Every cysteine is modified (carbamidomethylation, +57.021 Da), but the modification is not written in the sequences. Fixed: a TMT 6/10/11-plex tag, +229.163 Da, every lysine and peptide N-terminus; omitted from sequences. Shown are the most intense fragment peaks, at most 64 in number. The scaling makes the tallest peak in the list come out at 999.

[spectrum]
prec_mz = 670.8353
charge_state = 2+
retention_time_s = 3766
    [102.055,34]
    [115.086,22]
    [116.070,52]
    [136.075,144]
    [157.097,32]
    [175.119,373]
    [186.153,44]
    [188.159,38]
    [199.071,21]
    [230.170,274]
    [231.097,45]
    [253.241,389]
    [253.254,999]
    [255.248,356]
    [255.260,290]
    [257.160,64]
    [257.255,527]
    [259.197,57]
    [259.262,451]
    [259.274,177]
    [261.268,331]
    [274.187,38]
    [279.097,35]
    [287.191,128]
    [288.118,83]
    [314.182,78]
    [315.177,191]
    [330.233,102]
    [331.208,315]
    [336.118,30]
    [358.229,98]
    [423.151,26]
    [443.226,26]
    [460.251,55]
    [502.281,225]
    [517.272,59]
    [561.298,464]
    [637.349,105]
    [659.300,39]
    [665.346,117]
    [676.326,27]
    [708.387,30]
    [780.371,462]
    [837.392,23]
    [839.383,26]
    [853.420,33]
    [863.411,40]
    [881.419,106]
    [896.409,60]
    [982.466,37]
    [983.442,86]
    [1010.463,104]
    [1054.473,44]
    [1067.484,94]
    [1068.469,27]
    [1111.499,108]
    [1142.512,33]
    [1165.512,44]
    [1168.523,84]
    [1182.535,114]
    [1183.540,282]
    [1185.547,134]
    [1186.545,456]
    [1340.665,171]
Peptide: GASGYDTEGVR
Estimated confidence: 99%
Modifications: only the fixed ones; Formula: C53[13C]4H90N15[15N]O21; Cleavages seen: 10 of 10; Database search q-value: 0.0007; Protein: DNA replication licensing factor MCM6 (MGAL_10B011533, A0A8B6CMK8)
Fragment matches:
561.298: y(5)
780.371: b(6)
175.119: y(1)
331.208: y(3)
230.170: cleaved tag
502.281: b(4)
1340.665: precursor
136.075: immonium Y
287.191: b(1)
665.346: b(5)
881.419: b(7)
637.349: a(5)
1010.463: b(8)
330.233: a(2)
358.229: b(2)
1067.484: b(9)
983.442: y(9)
288.118: internal TEG
314.182: y(3)-NH3
257.160: y(2)-NH3
896.409: y(8)
259.197: a(1)
460.251: y(4)
1054.473: y(10)
863.411: b(7)-H2O
659.300: y(6)-NH3
274.187: y(2)
982.466: a(8)
102.055: immonium E
853.420: a(7)
336.118: internal GYD
676.326: y(6)
423.151: internal SGYD
443.226: y(4)-NH3
839.383: y(7)

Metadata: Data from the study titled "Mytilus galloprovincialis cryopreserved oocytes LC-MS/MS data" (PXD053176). Source organism: Mytilus galloprovincialis. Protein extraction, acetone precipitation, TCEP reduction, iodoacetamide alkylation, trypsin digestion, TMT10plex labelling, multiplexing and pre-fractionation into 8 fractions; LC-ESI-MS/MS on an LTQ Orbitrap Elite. Protease used: trypsin. These spectra were measured on LTQ Orbitrap Elite.